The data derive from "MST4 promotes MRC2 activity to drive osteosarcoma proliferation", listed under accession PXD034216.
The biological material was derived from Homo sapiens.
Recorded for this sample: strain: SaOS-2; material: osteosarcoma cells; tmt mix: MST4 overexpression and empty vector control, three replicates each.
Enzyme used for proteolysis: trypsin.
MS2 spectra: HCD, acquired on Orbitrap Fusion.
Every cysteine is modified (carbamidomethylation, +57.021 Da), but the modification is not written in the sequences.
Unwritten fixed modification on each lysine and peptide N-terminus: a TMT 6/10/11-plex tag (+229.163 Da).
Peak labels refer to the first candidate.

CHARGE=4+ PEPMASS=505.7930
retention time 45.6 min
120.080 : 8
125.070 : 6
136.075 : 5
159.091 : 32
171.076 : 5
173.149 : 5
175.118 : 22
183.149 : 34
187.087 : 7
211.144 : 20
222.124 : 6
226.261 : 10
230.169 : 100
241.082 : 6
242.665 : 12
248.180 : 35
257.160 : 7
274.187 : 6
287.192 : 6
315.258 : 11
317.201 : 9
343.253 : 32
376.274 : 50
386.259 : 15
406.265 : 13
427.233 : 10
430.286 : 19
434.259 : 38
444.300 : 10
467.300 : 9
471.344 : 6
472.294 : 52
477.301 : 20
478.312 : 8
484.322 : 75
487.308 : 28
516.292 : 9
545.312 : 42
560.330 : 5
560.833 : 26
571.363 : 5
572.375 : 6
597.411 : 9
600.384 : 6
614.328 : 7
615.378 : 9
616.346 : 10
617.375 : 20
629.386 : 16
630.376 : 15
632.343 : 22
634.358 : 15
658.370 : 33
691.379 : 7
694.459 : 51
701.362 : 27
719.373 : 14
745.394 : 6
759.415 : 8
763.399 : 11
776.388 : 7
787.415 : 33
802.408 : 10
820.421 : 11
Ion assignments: y1 376.274; y3 634.358; y4 763.399; y5^2+ 560.833; y6^2+ 617.375; b1 343.253; b2 472.294; b3 658.370; b4 787.415; b6^2+ 629.386; y2-H2O 487.308; y3-H2O 616.346; y4-H2O 745.394; a1 315.258; a2 444.300; a3 630.376; a4 759.415; imm(W) 159.091; whole tag 230.169
Interpretation: LEWELKEEEK, 0.99
Precursor mass error: -3.4 ppm
Cleavages seen: 8 of 9
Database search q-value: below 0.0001
From protein: Pre-mRNA-splicing factor SYF2 (SYF2, O95926)
Position in protein: 75-84
Observed mass: 2019.143 Da